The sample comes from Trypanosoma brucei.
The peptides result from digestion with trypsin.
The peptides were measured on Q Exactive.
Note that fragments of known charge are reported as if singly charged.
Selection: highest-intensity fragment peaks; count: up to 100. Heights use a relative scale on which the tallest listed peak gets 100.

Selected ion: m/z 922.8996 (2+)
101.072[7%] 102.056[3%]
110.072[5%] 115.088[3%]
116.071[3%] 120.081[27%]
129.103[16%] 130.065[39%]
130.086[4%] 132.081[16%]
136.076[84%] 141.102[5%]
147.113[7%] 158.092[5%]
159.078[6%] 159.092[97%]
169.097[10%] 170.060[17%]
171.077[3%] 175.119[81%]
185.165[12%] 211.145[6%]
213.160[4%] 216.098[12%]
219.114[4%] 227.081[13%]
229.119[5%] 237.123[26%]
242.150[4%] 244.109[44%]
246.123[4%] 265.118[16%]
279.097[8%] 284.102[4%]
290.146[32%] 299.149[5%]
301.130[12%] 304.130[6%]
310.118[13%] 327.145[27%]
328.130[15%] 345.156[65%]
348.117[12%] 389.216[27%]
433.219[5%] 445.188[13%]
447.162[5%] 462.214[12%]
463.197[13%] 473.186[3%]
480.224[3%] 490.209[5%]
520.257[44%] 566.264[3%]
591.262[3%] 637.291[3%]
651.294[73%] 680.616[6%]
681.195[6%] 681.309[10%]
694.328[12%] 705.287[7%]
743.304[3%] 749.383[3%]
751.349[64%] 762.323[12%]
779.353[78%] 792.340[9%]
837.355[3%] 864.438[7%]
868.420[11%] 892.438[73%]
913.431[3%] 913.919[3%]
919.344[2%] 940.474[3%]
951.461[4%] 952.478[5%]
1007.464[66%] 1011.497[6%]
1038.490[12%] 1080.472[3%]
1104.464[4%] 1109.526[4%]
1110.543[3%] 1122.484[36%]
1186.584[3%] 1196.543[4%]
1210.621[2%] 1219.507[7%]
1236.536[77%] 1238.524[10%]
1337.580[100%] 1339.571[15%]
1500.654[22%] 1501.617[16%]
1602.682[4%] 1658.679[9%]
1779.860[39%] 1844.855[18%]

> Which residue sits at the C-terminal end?
Arginine (R).

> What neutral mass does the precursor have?
Result 1843.785 Da; calc: (m/z − 1.00728) × 2.

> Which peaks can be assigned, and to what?
175.119: y1 +R, 290.146: y2 +D, 389.216: y3 +V, 520.257: y4 +M, 651.294: y5 +M, 779.353: y6 +Q, 892.438: y7 +I, 1007.464: y8 +D, 1122.484: y9 +D, 1236.536: y10 +N, 1337.580: y11 +T, 1500.654: y12 +Y, 244.109: b2 +WG, 345.156: b3 +T, 158.092: y1-NH3, 762.323: y6-NH3, 1219.507: y10-NH3, 792.340: y13-H2O^2, 327.145: b3-H2O, 490.209: b4-H2O, 591.262: b5-H2O, 159.078: GT internal, 216.098: TN internal, 229.119: DI internal, 237.123: TY-CO internal, 242.150: IQ internal, 265.118: TY internal, 101.072: imm. Q, 136.076: imm. Y, 159.092: imm. W

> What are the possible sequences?
WGTYTNDDIQMMVDR
Assignment confidence: 99%

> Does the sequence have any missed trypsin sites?
None.

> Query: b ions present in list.
b2 and b3.